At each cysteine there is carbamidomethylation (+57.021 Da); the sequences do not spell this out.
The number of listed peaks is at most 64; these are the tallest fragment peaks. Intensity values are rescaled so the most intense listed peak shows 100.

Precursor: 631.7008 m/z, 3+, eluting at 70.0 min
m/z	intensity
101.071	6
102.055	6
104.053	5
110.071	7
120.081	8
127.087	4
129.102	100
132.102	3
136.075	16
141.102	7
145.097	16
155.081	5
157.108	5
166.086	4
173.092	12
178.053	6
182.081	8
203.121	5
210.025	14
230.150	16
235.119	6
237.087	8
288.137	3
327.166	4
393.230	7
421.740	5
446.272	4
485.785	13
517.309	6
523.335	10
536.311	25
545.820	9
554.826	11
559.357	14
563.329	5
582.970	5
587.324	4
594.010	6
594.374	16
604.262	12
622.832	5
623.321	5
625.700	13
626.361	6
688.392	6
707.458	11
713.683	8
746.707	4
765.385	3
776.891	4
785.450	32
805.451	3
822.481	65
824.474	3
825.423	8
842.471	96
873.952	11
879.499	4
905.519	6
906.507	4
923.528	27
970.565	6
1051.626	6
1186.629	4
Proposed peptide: RPVAVALDTKGPEIRTGL [0.99]
Mods: none | Theoretical neutral mass: 1892.0843 Da | Precursor mass error: -2.0 ppm | Matched intensity: 57% | Backbone bonds with an ion: 11 of 17 | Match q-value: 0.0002 | From protein: Pyruvate kinase PKM (PKM, P14618) | Protein's organism: Homo sapiens | Stretches of unproven order: R1-V5, R15-G17
Peak labels: 132.102 y1, 446.272 y4, 559.357 y5, 688.392 y6, 785.450 y7, 393.230 y7++, 842.471 y8, 421.740 y8++, 970.565 y9, 485.785 y9++, 536.311 y10++, 1186.629 y11, 523.335 b5, 594.374 b6, 707.458 b7, 822.481 b8, 923.528 b9, 1051.626 b10, 554.826 b11++, 805.451 b8-NH3, 905.519 b9-H2O, 906.507 b9-NH3, 517.309 b10-H2O++, 545.820 b11-H2O++, 625.700 prec-H2O+++, 127.087 internal-GP-CO, 155.081 internal-GP, 230.150 internal-TK, 102.055 immonium E

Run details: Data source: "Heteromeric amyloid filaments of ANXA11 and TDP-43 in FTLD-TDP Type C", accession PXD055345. Origin (species): Homo sapiens. Experimental condition: material: prefrontal cortex, sarkosyl-insoluble filament extract; clinical group: FTLD-TDP type C; extract: sarkosyl-insoluble, chymotrypsin digest; fraction: 4. Peptides were produced with chymotrypsin as the protease. Spectra were recorded on Q Exactive Plus using HCD fragmentation.